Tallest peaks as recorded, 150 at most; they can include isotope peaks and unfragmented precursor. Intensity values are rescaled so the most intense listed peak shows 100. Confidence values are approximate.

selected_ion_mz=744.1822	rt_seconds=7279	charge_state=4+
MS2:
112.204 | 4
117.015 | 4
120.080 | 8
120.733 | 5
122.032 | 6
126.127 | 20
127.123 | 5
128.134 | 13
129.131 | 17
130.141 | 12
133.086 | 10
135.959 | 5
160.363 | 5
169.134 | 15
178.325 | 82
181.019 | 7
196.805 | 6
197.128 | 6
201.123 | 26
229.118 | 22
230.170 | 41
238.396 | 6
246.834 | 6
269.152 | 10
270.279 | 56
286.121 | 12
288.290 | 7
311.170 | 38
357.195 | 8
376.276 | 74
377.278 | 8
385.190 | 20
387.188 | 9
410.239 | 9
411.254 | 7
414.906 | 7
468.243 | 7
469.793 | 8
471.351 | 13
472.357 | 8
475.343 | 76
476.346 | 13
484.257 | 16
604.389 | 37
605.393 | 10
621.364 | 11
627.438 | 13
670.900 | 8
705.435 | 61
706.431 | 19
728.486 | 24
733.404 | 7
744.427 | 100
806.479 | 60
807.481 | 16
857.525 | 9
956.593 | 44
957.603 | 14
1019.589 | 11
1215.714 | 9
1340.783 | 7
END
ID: VETGVLK(tmt)PGMVVTFAPVNVTTEVK(tmt) (very high, 99%)
Elemental formula: C130[13C]8H231N29[15N]2O38S; Explained intensity: 67%; Observed mass: 2972.700 Da; Residues whose order the peaks leave open: V1-E2, T3-G4, V5-K7, P8-M10, V12-A15, P16-V17, N18-V19
Interpreted peaks: 376.28 [y1]; 475.34 [y2]; 604.39 [y3]; 705.44 [y4]; 806.48 [y5]; 1019.59 [y7]; 1215.71 [y9]; 229.12 [b2]; 387.19 [b4]; 956.59 [b7]; 621.36 [b10 2+]; 1340.78 [b11]; 670.90 [b11 2+]; 468.24 [b5-H2O]; 469.79 [b7-H2O 2+]; 201.12 [a2]; 169.13 [internal PV-CO]; 197.13 [internal PV]; 286.12 [internal PGM]; 311.17 [internal PVN]; 385.19 [internal PGMV]; 410.24 [internal PVNV]; 471.35 [internal LK(tmt)]; 484.26 [internal PGMVV]; 627.44 [internal GVLK(tmt)]; 120.08 [F immonium]; 230.17 [cleaved tag]; 126.13 [reporter ion]; 127.12 [reporter ion]; 128.13 [reporter ion]; 129.13 [reporter ion]; 130.14 [reporter ion]; 377.28 [y1 isotope]; 472.36 [internal LK(tmt) isotope]; 476.35 [y2 isotope]; 605.39 [y3 isotope]; 807.48 [y5 isotope]; 957.60 [b7 isotope]

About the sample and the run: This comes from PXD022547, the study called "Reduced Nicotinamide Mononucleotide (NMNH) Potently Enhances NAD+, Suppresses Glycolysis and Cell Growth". The sample under study is from Homo sapiens. Proteins were cut into peptides with trypsin. The instrument in this experiment was Orbitrap Fusion Lumos; ions were fragmented by HCD.